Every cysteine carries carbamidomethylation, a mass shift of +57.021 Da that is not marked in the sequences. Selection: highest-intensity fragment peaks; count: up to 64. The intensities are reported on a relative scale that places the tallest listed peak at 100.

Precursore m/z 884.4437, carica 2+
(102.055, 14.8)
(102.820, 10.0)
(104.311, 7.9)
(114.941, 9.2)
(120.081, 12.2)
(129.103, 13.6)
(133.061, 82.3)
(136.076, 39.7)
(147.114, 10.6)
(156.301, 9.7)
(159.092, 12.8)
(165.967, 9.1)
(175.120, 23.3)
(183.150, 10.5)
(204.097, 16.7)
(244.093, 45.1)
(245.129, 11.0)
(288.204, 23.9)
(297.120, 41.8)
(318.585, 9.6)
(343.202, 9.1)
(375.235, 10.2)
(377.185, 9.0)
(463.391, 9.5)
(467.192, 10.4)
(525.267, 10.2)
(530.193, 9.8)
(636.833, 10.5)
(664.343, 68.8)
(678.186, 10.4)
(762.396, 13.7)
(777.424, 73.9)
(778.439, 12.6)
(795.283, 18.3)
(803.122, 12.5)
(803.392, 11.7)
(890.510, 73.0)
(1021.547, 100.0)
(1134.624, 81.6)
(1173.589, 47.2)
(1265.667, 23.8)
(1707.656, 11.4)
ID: ENASTMLMLLSMALSR [0.99]
Mods: none; Calculated mass: 1766.8729 Da; Mass error: -0.0 ppm; Bonds covered: 9 of 15; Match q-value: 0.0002; From protein: Uncharacterized protein (Tb09.211.3140, Q38DJ1); Protein positions: 694-709; Organism: Trypanosoma brucei
Ion assignments:
- 175.120: y1 +R
- 375.235: y3 +LS
- 664.343: y6 +SMA
- 777.424: y7 +L
- 890.510: y8 +L
- 1021.547: y9 +M
- 1134.624: y10 +L
- 1265.667: y11 +M
- 244.093: b2 +EN
- 245.129: y2-NH3
- 297.120: b3-H2O
- 102.055: a1

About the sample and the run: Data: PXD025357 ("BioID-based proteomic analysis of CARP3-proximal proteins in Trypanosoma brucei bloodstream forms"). Origin (species): Trypanosoma brucei. Sample conditions: material: cells; time: bloodstream form. The peptides come from proteins digested with trypsin. The peptides were measured on Q Exactive. Peaks come from MaxQuant's processed lists, in which most multiply charged fragments are given as 1+.